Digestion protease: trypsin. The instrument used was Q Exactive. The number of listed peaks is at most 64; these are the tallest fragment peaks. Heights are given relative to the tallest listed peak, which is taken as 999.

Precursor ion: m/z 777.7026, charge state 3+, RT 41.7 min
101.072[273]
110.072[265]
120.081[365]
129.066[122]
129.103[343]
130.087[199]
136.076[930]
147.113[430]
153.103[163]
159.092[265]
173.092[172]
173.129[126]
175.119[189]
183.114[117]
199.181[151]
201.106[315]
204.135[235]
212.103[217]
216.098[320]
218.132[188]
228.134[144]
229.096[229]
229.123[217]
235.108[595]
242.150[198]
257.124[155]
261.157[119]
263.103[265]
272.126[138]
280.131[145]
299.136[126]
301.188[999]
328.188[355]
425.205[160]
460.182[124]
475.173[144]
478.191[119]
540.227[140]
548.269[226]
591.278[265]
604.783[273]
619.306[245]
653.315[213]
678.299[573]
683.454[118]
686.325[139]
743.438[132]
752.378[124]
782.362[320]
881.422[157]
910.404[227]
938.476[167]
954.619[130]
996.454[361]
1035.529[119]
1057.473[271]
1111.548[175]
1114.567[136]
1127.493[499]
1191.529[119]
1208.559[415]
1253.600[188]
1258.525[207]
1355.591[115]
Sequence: DFSQLIQQYPNSQYATDANK
Conf.: 0.99
Could also be: none close
Error: +1.9 ppm
Measured neutral mass: 2330.086 Da
Peaks accounted for: 136.076 = immonium Y | 235.108 = a2+ | 147.113 = y1+ | 1208.559 = y11+ | 120.081 = immonium F | 129.103 = y1-H2O+ | 782.362 = y7+ | 101.072 = immonium Q | 604.783 = y11++ | 591.278 = b5+ | 263.103 = b2+ | 619.306 = y6+ | 548.269 = y5+ | 130.087 = y1-NH3+ | 299.136 = PNS internal | 460.182 = b4-H2O+ | 261.157 = y2+ | 1191.529 = y11-NH3+ | 478.191 = b4+
Probable co-eluting peptide: EAPMMDEVLDYDK (2+), giving 425.205 = y3+ | 653.315 = y5+ | 881.422 = y7+ | 996.454 = y8+ | 1127.493 = y9+ | 1355.591 = y11+